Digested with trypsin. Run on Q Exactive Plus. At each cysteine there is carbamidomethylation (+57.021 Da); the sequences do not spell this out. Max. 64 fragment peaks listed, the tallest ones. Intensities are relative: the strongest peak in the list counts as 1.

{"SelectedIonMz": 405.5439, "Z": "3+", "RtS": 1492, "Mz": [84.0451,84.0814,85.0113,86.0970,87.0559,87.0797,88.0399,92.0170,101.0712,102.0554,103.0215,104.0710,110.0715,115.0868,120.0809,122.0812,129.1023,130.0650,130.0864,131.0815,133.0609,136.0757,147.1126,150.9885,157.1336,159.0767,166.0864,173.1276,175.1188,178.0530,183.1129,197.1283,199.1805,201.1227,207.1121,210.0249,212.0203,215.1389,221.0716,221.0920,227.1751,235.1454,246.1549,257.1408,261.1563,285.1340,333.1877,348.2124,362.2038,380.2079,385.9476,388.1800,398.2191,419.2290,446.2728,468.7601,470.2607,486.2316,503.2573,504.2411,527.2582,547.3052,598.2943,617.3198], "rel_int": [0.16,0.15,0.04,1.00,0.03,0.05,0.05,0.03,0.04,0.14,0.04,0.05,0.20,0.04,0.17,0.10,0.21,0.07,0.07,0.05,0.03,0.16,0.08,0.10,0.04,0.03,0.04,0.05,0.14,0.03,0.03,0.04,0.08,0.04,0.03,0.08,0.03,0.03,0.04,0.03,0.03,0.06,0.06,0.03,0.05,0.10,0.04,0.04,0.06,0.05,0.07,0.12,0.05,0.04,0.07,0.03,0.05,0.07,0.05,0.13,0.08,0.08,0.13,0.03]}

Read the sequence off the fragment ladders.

Neutral mass 1213.610 Da (precursor m/z 405.5439, 3+).

y-ion series, C-terminus onward, starting at 19.018 (water plus a proton):
y1 147.1126: +128.0948 = K
y2 261.1563: +114.0437 = N
y4 504.2411: +243.0848 = a gap consistent with D + Q, or E + N, or G + W
y5 617.3198: +113.0787 = L/I
Gap between the last y ion and the whole peptide (MH+): 597.30 = a gap, not read here

Reading from the N-terminal end, the b series starts at a proton (1.007):
b2 285.1340: +284.1267 = a gap consistent with F + H
b3 398.2191: +113.0851 = L/I
b4 527.2582: +129.0391 = E
b5 598.2943: +71.0361 = A

Together the steps give [284.1267]LEAL[243.0848]NK, with each open stretch written as its mass. Any L could be I.

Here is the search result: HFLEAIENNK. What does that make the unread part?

284.1267 Da is HF, whose residues add up to 284.127.
243.0848 Da is EN, whose residues add up to 243.086.
Total: 1213.609 Da calculated, 1213.610 Da from the precursor.

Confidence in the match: 99%
Fragment matches:
immonium E-H2O 84.0451
immonium K-NH3 84.0814
immonium L/I 86.0970
immonium N 87.0559
immonium E 102.0554
immonium H 110.0715
immonium F 120.0809
y1-H2O 129.1023
y1-NH3 130.0864
y2++ 131.0815
y1 147.1126
a2 257.1408
y2 261.1563
b2 285.1340
b3-H2O 380.2079
b3 398.2191
y4-H2O 486.2316
y4 504.2411
b4 527.2582
b5 598.2943
y5 617.3198